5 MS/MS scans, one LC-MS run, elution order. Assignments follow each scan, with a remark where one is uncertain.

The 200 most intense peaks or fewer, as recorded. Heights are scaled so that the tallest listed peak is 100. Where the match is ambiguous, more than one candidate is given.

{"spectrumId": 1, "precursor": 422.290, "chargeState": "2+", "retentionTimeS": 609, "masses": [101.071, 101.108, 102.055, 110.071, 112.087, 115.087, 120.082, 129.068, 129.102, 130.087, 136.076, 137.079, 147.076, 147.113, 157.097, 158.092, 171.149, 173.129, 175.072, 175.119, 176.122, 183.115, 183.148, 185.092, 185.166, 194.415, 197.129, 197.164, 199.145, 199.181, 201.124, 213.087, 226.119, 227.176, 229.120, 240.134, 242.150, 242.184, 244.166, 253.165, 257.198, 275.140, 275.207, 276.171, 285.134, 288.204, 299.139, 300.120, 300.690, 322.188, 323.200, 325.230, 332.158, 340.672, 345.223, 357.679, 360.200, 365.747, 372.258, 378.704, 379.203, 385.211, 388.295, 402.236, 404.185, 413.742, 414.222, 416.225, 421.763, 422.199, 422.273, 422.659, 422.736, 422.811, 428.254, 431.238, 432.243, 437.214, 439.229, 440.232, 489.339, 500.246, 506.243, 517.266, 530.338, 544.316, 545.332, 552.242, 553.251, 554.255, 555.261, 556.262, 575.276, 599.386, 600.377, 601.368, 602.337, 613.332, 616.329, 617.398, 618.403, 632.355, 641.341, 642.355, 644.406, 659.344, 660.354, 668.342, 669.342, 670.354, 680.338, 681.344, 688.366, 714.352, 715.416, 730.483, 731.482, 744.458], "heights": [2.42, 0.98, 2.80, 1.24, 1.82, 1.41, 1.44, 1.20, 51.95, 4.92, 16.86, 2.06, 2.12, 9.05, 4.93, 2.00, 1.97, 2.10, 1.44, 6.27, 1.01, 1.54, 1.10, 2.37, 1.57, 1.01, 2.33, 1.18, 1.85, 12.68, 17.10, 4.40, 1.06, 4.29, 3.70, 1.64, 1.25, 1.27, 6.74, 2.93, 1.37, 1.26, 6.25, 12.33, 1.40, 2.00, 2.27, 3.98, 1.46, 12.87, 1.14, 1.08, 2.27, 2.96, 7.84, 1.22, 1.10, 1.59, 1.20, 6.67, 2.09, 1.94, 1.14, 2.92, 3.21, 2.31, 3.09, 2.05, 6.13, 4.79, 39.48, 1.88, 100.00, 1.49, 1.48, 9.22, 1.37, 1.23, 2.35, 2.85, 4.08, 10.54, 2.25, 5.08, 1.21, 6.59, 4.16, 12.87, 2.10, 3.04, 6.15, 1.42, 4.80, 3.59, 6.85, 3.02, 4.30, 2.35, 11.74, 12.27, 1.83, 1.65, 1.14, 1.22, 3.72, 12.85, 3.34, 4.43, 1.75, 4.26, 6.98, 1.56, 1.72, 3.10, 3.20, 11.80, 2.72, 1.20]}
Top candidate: ILQTLKK - 90%
Formula: C39H74N10O10
Monoisotopic mass: 842.5589 Da
Bonds covered: 6 of 6
Assignments:
- y(1), 147.113
- y(2), 275.207
- y(3), 388.295
- y(4), 489.339
- y(5), 617.398
- y(6), 730.483
- y(6)++, 365.747
- b(2), 227.176
- y(1)-H2O, 129.102
- y(1)-NH3, 130.087
- y(2)-H2O, 257.198
- y(5)-H2O, 599.386
- y(5)-NH3, 600.377
- y(5)-NH3++, 300.690
- a(2), 199.181
- Q immonium, 101.071
- K immonium, 101.108
- y(5) isotope, 618.403
- y(6) isotope, 731.482

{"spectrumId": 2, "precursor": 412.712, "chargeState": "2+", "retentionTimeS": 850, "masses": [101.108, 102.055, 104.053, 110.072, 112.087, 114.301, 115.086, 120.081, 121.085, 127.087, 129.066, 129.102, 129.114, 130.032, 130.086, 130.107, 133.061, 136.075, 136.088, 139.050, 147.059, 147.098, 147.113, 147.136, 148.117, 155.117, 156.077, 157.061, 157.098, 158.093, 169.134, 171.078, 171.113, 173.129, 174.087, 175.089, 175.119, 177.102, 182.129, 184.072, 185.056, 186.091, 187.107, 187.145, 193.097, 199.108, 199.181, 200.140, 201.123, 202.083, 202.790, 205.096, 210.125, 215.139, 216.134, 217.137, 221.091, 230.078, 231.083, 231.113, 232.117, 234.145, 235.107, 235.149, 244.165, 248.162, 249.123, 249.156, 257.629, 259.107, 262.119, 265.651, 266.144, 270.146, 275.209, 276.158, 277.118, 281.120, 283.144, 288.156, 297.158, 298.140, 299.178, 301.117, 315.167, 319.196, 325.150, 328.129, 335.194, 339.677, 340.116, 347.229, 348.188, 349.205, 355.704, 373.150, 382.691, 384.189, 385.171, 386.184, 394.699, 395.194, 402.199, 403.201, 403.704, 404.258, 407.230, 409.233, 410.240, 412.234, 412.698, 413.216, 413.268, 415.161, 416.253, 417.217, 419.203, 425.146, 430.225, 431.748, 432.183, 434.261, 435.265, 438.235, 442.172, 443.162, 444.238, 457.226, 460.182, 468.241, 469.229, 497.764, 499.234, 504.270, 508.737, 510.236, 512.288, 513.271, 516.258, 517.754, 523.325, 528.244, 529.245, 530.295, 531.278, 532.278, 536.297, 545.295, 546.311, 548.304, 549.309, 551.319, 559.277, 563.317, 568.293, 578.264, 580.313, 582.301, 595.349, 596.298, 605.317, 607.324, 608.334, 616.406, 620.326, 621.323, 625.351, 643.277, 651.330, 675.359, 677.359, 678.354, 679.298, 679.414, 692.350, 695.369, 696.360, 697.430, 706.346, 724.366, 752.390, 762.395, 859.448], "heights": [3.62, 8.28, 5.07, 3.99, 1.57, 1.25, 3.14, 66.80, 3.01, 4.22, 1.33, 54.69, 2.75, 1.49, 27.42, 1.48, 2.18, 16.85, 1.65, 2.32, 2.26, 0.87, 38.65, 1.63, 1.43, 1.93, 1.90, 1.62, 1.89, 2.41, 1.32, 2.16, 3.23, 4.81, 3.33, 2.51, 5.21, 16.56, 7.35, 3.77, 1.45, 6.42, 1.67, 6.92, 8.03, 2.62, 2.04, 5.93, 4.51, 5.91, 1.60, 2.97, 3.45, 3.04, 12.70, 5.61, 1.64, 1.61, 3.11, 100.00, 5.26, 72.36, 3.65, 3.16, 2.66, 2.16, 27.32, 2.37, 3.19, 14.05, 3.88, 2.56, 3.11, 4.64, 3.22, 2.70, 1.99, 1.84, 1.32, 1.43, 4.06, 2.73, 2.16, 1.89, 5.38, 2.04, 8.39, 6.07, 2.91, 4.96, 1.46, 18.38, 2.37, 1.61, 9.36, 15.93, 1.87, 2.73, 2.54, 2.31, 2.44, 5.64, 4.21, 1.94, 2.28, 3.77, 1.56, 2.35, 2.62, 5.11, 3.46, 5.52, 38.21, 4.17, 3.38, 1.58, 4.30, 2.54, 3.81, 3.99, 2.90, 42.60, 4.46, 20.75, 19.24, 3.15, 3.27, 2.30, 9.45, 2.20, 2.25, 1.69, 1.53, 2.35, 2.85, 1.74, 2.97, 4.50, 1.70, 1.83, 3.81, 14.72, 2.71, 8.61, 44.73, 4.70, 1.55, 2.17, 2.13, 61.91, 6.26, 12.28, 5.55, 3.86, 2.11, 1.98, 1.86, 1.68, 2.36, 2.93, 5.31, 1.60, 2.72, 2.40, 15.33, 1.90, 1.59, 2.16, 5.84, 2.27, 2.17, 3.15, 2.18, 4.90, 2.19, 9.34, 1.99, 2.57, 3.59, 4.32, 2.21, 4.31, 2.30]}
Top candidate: EFNSLSK - 95%
Formula: C36H57N9O13
Monoisotopic mass: 823.4076 Da
Bonds covered: 6 of 6
Assignments:
- y(1), 147.113
- y(2), 234.145
- y(3), 347.229
- y(4), 434.261
- y(5), 548.304
- y(6), 695.369
- y(6)++, 348.188
- b(2), 277.118
- y(1)-H2O, 129.102
- y(1)-NH3, 130.086
- y(2)-H2O, 216.134
- y(4)-H2O, 416.253
- y(5)-H2O, 530.295
- y(5)-NH3, 531.278
- y(5)-H2O++, 265.651
- y(5)-NH3++, 266.144
- y(6)-H2O, 677.359
- y(6)-NH3++, 339.677
- b(2)-H2O, 259.107
- b(3)-H2O, 373.150
- b(4)-H2O, 460.182
- a(1), 102.055
- a(2), 249.123
- p-H2O++, 403.704
- SL-CO internal, 173.129
- NS-CO internal, 174.087
- NS-H2O internal, 184.072
- SL internal, 201.123
- NS internal, 202.083
- FN internal, 262.119
- SLS-H2O internal, 270.146
- SLS internal, 288.156
- NSL-H2O internal, 297.158
- NSL internal, 315.167
- NSLS internal, 402.199
- K immonium, 101.108
- F immonium, 120.081
- F immonium isotope, 121.085
- y(1) isotope, 148.117
- y(2) isotope, 235.149
- NSLS internal isotope, 403.201
- y(4) isotope, 435.265
- y(5)-NH3 isotope, 532.278
- y(5) isotope, 549.309

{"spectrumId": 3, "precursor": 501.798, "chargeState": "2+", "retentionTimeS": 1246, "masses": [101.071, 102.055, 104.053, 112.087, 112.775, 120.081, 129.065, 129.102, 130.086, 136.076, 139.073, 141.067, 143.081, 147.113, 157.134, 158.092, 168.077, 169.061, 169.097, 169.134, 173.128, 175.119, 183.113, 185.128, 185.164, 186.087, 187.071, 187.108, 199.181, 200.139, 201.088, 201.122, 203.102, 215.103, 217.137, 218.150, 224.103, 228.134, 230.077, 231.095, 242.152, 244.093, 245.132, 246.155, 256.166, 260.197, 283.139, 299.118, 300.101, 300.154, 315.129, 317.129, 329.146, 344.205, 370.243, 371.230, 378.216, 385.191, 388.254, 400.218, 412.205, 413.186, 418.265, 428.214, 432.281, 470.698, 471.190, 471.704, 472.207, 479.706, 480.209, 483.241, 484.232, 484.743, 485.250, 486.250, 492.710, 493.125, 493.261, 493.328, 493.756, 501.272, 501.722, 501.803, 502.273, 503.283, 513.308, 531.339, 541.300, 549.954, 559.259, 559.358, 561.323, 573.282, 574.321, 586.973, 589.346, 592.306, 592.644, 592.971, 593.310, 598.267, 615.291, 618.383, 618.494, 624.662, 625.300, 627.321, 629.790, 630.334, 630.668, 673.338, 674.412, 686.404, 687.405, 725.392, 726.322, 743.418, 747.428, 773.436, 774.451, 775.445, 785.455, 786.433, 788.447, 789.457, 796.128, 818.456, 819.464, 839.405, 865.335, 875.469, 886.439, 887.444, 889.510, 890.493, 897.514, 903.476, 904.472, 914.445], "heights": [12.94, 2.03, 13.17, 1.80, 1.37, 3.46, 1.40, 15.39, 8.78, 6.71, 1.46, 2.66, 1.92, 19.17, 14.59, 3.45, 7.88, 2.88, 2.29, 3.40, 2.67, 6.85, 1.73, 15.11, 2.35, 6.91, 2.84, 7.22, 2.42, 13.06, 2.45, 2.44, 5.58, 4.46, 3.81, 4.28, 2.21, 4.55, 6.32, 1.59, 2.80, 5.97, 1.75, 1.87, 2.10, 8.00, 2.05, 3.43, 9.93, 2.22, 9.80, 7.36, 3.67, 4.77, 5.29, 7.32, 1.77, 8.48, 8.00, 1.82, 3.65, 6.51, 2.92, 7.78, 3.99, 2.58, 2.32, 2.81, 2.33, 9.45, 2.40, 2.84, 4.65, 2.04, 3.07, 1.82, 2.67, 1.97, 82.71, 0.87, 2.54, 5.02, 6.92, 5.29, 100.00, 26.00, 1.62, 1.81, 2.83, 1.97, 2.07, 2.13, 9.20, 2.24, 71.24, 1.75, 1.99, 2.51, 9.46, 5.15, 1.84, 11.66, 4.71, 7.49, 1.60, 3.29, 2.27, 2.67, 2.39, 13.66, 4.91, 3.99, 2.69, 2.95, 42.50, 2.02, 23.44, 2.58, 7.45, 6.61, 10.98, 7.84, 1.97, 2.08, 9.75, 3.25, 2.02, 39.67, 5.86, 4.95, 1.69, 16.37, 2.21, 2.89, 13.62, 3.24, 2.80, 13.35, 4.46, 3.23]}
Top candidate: LAAESLTAVK - 80% / another sequence or form - 20%
Assignments:
- y(1), 147.113
- y(4), 418.265
- y(6), 618.383
- y(7), 747.428
- y(8), 818.456
- y(9), 889.510
- b(2), 185.128
- b(3), 256.166
- y(1)-H2O, 129.102
- y(1)-NH3, 130.086
- a(2), 157.134
- E immonium, 102.055
- y(8) isotope, 819.464
Probably co-isolated: VDNIETLAK/2 at m/z 501.78, with b(2) 215.103, y(2) 218.150, b(3) 329.146, y(4) 432.281, y(5) 561.323, y(6) 674.412, y(7) 788.447, y(8) 903.476

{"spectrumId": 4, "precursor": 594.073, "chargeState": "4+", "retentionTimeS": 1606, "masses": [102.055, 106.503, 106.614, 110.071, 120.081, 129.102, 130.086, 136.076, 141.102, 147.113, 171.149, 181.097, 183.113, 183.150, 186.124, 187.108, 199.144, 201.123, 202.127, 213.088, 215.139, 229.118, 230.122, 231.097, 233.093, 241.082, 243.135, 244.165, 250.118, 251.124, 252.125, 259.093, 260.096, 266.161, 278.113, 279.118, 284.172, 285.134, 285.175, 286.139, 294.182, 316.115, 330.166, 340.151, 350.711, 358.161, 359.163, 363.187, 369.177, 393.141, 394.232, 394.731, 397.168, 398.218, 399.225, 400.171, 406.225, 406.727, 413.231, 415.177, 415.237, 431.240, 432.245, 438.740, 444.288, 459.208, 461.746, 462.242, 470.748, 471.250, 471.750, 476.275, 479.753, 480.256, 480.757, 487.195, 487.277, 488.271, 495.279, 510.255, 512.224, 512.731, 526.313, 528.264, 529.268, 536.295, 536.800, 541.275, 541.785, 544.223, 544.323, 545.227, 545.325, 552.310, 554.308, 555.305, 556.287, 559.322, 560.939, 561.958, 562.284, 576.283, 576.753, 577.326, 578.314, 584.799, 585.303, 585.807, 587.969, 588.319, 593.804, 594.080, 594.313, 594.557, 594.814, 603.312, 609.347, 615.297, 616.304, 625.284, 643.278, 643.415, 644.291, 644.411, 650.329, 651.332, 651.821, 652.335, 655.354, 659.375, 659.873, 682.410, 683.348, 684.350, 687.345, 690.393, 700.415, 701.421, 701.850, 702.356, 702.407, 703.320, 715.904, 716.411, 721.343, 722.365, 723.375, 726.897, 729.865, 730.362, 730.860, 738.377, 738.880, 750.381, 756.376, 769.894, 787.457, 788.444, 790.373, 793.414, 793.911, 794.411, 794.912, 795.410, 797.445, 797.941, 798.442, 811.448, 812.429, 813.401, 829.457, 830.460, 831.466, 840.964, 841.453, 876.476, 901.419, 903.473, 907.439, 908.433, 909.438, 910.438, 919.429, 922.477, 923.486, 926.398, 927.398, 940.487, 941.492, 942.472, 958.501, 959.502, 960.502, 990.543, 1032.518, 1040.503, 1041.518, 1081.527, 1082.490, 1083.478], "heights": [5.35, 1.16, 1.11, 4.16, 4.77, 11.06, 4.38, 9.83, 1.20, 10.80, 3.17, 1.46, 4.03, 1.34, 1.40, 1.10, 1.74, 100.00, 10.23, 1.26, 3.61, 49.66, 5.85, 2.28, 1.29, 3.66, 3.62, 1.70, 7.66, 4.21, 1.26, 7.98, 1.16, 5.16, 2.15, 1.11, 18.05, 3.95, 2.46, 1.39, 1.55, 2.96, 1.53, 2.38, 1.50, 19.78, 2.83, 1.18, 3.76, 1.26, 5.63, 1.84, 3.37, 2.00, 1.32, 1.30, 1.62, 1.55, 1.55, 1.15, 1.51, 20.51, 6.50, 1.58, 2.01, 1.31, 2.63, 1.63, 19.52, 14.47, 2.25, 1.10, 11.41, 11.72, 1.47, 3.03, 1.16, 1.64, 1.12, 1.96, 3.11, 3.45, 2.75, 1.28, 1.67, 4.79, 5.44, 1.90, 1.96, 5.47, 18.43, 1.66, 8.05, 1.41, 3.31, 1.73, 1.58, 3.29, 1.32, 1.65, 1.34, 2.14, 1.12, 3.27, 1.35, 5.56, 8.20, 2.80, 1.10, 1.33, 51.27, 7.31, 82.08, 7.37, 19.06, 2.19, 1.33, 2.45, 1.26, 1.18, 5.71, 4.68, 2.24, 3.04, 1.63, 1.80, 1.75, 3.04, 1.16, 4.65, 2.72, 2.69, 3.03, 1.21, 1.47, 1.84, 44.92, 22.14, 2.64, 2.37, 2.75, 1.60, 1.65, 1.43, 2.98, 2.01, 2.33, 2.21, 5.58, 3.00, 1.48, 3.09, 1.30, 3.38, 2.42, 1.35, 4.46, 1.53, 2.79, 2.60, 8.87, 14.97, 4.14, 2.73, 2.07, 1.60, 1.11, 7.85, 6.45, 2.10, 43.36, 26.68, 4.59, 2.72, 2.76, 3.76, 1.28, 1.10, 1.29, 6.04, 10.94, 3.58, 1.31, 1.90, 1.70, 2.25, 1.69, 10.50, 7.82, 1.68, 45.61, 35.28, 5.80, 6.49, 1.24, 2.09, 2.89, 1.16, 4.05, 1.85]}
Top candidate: MAERVDMAREIVGKPLTLSEK - 75% / another sequence or form - 25%
Assignments:
- y(1), 147.113
- y(3), 363.187
- y(4), 476.275
- y(5), 577.326
- y(7), 787.457
- y(7)++, 394.232
- b(11)++, 651.821
- b(13)++, 729.865
- b(14)++, 793.911
- b(15)+++, 561.958
- y(1)-H2O, 129.102
- y(1)-NH3, 130.086
- b(13)-NH3++, 721.343
- E immonium, 102.055
- y(7)++ isotope, 394.731
- b(13)++ isotope, 730.362
- b(13)++ 2nd isotope, 730.860
- b(14)++ isotope, 794.411
- b(14)++ 2nd isotope, 794.912
- b(14)++ 3rd isotope, 795.410

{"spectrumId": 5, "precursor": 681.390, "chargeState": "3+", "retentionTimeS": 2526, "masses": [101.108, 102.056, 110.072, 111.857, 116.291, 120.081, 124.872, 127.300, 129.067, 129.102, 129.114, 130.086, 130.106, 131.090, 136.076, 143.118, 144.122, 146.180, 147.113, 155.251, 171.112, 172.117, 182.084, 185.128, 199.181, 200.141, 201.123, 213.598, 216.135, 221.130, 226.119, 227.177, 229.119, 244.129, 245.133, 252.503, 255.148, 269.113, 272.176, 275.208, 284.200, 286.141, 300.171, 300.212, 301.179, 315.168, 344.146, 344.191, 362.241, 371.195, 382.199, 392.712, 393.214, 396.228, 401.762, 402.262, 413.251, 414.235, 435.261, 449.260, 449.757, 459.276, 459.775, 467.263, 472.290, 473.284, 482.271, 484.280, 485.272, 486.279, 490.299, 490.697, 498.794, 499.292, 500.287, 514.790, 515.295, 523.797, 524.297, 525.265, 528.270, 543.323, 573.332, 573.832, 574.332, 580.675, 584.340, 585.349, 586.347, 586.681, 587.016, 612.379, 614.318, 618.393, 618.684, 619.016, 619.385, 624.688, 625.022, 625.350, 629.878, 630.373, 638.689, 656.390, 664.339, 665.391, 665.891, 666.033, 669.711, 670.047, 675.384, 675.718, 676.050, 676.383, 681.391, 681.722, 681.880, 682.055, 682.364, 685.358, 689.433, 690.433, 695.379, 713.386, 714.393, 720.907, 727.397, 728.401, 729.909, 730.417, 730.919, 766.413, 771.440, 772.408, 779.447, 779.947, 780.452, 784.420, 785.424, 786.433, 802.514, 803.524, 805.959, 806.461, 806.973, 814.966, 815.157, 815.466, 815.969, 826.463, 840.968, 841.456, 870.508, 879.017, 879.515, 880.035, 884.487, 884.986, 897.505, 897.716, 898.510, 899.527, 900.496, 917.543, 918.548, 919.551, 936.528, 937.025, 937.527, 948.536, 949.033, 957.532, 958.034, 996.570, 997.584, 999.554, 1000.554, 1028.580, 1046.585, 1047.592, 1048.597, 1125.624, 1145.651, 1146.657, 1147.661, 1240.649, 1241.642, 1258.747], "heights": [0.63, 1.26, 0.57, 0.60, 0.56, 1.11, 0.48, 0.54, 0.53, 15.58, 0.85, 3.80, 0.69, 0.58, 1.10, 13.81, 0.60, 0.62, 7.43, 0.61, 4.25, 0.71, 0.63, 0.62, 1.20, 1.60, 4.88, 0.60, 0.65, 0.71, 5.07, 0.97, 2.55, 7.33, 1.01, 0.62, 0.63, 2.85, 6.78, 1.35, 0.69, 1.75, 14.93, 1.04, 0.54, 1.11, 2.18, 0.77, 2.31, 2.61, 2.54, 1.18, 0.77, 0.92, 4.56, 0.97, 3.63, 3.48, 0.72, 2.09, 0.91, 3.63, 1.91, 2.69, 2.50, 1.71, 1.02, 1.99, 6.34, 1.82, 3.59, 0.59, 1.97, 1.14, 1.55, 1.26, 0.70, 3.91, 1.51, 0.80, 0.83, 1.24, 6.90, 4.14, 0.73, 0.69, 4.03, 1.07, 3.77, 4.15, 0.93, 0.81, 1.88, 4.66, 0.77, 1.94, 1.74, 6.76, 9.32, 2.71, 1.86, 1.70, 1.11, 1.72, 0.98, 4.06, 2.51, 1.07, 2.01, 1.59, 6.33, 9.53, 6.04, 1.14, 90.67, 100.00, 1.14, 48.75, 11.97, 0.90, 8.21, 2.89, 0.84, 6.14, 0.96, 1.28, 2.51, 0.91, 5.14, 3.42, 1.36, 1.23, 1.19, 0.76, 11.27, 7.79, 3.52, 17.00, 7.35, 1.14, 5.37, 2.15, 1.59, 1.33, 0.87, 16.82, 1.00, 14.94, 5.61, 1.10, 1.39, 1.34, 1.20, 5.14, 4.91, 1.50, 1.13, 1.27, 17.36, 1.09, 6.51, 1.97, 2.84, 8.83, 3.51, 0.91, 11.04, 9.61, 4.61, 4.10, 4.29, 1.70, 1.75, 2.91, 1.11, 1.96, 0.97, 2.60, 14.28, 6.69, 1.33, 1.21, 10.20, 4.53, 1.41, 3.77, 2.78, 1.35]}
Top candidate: not identified

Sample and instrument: The study's record names Cellulophaga lytica and Pseudosulfitobacter pseudonitzschiae. Sample details: material: cells from agar colonies; medium: RMAR agar (1.2% agar). Digestion was done with trypsin. Note that the data were acquired on Orbitrap Exploris 480 with HCD fragmentation.